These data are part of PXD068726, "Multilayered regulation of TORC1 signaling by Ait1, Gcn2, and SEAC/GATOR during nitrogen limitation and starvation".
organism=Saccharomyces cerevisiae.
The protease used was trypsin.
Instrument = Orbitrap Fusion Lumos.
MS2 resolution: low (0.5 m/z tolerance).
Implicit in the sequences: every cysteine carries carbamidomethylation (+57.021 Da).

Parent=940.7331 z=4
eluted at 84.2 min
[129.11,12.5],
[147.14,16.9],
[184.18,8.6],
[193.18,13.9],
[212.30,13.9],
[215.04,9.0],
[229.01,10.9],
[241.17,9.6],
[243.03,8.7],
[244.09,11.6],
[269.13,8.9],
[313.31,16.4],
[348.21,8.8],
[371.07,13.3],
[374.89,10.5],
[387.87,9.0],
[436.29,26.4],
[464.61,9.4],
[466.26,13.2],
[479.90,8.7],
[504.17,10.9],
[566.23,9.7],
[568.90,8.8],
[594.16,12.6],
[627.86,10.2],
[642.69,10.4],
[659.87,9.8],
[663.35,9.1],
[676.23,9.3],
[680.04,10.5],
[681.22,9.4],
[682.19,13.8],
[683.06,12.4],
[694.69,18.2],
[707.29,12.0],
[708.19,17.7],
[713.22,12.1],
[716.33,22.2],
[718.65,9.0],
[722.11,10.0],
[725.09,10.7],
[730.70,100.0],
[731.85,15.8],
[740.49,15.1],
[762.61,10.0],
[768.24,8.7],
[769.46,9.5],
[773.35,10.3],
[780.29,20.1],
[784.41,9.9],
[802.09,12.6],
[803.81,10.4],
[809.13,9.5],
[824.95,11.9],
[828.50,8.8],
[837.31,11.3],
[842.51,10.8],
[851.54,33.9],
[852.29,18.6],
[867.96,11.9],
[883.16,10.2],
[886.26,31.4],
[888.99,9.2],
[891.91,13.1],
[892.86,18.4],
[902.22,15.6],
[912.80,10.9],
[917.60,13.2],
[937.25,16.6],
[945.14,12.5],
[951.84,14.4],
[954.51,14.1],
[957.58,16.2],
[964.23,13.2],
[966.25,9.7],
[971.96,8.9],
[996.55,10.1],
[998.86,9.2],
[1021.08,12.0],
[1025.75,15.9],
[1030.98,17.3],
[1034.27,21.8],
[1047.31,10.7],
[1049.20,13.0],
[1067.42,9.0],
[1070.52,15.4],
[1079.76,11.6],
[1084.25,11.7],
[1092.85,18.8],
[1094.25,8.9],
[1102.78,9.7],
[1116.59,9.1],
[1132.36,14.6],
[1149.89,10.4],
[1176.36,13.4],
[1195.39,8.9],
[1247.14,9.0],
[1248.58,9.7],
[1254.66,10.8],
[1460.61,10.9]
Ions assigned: 147.14 y1, 348.21 y3, 663.35 y6, 730.70 y14^2+, 1079.76 y21^2+, 708.19 b13^2+, 802.09 b15^2+, 851.54 b16^2+, 129.11 y1-18, 244.09 y2-17, 215.04 a2, 243.03 b2 or y2-18, 1248.58 y12-17 or b24^2+
Leading candidate: ELPPIKPPRPTSTTSVPNTTSVPPAESSNNNNSSNK, very likely, 90%
Chemical formula: C158H259N47O59
Precursor mass error: +8.5 ppm
Matched intensity: 19%
Cleavages seen: 7 of 35
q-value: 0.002
Organism: Saccharomyces cerevisiae
Observed mass: 3758.903 Da
Order taken from the database: E1-T13, T14-S15, P17-V22, P23-N30, N31-S33, S34-N35